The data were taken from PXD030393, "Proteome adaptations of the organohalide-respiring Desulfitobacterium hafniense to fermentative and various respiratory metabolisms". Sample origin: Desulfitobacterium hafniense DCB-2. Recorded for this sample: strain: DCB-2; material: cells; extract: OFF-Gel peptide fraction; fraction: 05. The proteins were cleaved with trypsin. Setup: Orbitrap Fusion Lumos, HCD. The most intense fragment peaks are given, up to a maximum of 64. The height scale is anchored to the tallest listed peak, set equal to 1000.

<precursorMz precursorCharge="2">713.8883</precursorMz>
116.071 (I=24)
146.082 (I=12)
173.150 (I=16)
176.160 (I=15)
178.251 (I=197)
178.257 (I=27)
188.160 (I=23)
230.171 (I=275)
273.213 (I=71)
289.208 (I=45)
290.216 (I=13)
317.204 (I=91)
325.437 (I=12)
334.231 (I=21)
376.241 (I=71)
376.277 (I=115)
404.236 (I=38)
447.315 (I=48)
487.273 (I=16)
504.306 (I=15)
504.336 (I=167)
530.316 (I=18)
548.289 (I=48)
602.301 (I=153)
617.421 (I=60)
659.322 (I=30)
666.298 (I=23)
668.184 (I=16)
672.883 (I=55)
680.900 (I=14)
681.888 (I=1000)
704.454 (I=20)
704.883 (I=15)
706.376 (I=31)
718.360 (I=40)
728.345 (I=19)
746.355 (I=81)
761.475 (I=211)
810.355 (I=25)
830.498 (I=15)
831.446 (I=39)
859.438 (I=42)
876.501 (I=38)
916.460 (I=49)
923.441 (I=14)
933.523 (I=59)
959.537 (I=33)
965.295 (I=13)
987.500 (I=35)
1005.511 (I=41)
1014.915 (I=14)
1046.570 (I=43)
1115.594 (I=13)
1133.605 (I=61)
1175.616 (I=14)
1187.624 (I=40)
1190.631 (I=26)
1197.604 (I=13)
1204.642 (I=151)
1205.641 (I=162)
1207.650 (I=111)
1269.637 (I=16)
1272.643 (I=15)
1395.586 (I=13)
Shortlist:
#1 [TMT6plex]-SSM[Oxidation]DGSIGAK[TMT6plex] [99%]
Mods: a TMT 6/10/11-plex tag on the N-terminus, oxidation on M3 and a TMT 6/10/11-plex tag on K10
Molecular formula: C53[13C]8H105N13[15N]2O21S
Bond coverage: 9 of 9
Source protein: Oxidoreductase FAD/NAD(P)-binding domain protein (Dhaf_4015, B8FT09)
Location: 164-173
Fragment matches: precursor-CH4SO 2+ (681.89); intact tag (230.17); y6 (761.48); y3 (504.34); b4-CH4SO (602.30); y1 (376.28); b1 (317.20); b6-CH4SO (746.36); a2 (376.24); y4 (617.42); b8-CH4SO (916.46); y2 (447.32); a1 (289.21); y9-CH4SO (1046.57); b7-CH4SO (859.44); y7 (876.50); b2 (404.24); b9-CH4SO (987.50); y8-CH4SO (959.54); b5-CH4SO (659.32); b6 (810.36); b4 (666.30); y5 (704.45); b3-CH4SO (487.27); precursor-H2O 2+ (704.88); b7 (923.44)